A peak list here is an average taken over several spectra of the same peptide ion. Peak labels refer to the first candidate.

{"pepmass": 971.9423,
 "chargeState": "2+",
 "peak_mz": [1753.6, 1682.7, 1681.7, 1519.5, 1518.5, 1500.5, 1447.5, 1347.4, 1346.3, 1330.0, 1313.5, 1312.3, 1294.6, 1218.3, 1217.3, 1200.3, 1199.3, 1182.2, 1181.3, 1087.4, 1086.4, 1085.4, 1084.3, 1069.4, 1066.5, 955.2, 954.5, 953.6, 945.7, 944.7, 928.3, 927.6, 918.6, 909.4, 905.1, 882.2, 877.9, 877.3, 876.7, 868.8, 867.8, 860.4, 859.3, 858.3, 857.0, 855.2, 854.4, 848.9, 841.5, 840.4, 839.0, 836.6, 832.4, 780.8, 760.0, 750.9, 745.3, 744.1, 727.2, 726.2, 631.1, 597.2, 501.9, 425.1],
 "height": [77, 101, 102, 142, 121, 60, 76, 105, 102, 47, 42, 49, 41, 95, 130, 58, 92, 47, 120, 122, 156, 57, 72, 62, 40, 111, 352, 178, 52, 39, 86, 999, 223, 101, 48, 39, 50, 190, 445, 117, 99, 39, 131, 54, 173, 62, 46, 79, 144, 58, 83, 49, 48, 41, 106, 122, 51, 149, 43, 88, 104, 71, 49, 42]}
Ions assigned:
m/z 425.1: y4
m/z 597.2: y6 +TA
m/z 857.0: y8 +ME
m/z 1084.3: y10 +NL
m/z 1199.3: y11 +D
m/z 1312.3: y12 +L
m/z 501.9: b4
m/z 631.1: b5 +E
m/z 744.1: b6 +L
m/z 859.3: b7 +D
m/z 1086.4: b9 +NL
m/z 1217.3: b10 +M
m/z 1346.3: b11 +E
m/z 1447.5: b12 +T
m/z 1518.5: b13 +A
m/z 1681.7: b14 +Y
m/z 1066.5: y10-H2O
m/z 1181.3: y11-H2O
m/z 1294.6: y12-H2O
m/z 955.2: b8-H2O
m/z 1069.4: b9-NH3
m/z 1500.5: b13-H2O
m/z 726.2: y7 or b6-H2O
m/z 860.4: b7 isotope
m/z 1085.4: y10 isotope
m/z 1087.4: b9 isotope
m/z 1182.2: y11-H2O isotope
m/z 1218.3: b10 isotope
m/z 1313.5: y12 isotope
m/z 1347.4: b11 isotope
m/z 1519.5: b13 isotope
m/z 1682.7: b14 isotope
Assignment: VEC[Carbamidomethyl]LELDNLMETAYATA (99%)
Modifications: carbamidomethylation on C3
Protein match: Succinate dehydrogenase flavoprotein subunit (sdhA, P0AC41)

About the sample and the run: The sample derives from Escherichia coli. The data were collected using CID fragmentation. MS2 resolution: low (0.5 m/z tolerance).